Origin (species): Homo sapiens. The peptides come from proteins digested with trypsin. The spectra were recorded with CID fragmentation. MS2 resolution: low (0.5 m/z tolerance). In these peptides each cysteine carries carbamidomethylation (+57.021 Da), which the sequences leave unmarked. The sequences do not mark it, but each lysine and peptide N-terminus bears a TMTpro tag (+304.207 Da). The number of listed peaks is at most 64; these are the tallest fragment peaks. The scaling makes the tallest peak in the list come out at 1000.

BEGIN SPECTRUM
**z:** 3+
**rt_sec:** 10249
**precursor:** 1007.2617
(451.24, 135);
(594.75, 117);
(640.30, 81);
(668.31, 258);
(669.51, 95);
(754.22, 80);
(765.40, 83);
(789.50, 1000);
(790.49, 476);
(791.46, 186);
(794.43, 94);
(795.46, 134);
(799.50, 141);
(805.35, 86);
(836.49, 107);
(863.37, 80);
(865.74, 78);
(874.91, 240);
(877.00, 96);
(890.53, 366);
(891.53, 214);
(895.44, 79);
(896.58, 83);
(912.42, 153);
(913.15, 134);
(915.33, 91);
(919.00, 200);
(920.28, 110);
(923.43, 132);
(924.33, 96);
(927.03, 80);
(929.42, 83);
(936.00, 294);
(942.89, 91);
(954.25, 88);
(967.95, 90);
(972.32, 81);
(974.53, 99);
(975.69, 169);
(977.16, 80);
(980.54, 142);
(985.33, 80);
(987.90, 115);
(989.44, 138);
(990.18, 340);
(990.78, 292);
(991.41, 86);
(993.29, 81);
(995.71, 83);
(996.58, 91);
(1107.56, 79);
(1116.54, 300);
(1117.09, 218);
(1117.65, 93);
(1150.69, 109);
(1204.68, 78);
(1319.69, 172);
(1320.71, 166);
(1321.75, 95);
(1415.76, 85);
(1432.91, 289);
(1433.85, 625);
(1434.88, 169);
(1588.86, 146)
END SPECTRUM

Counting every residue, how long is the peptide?
22 amino acid residues.

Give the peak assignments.
y1 451.24, y4 789.50, y5 890.53, y7 1150.69, y11++ 794.43, b3 668.31, b4 765.40, b5 836.49, b6 923.43, b8 1107.56, b10 1319.69, b11 1432.91, b15++ 936.00, b18++ 1116.54, b14-H2O++ 877.00, a3 640.30, a6 895.44, b3 iso1 669.51, y4 iso1 790.49, y5 iso1 891.53, b6 iso1 924.33, b10 iso1 1320.71

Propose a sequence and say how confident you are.
YSLPASPSVILPIQVM(ox)LTPLQK
P(correct): 99%